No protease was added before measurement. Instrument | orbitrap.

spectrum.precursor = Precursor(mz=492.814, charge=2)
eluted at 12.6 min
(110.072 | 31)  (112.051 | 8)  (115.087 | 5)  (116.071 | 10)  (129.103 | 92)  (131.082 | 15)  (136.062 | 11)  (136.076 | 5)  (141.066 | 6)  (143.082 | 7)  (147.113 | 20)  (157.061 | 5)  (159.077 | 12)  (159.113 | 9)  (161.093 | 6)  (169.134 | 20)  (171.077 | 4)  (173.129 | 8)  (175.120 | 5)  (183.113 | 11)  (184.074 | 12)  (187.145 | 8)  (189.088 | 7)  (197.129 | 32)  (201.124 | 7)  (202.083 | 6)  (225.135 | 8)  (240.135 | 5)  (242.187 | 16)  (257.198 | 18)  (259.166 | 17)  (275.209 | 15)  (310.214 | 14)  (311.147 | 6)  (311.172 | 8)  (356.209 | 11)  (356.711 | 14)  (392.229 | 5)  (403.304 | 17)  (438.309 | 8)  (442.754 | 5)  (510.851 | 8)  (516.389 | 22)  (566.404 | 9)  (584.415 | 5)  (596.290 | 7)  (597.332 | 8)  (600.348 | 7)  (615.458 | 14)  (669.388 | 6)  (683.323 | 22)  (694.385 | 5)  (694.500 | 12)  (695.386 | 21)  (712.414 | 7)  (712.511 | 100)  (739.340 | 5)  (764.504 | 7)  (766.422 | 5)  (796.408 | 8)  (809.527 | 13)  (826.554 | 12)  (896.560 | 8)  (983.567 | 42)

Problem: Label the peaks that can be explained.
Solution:
- 147.113: y(1) +K
- 584.415: y(5)
- 712.511: y(6) +K
- 826.554: y(7) +N
- 159.077: b(2) +AS
- 597.332: b(6)
- 129.103: y(1)-H2O
- 242.187: y(2)-H2O
- 809.527: y(7)-NH3
- 896.560: y(8)-NH3
- 141.066: b(2)-H2O
- 131.082: a(2)
- 438.309: int(PVKI)

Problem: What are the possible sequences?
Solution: ASNKPVKIK
ID confidence: 98%

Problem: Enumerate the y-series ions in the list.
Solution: y1, y5, y6 and y7.

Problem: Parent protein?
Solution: Anaphase-promoting complex subunit 4 (ANAPC4, Q9UJX5), residues 764 to 772.

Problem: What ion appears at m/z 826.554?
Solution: m/z 826.554 is due to y(7), that is, the last 7 residues (NKPVKIK), charge 1+.

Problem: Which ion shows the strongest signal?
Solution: The peak at m/z 712.511 comes from y(6), that is, the last 6 residues (KPVKIK), charge 1+.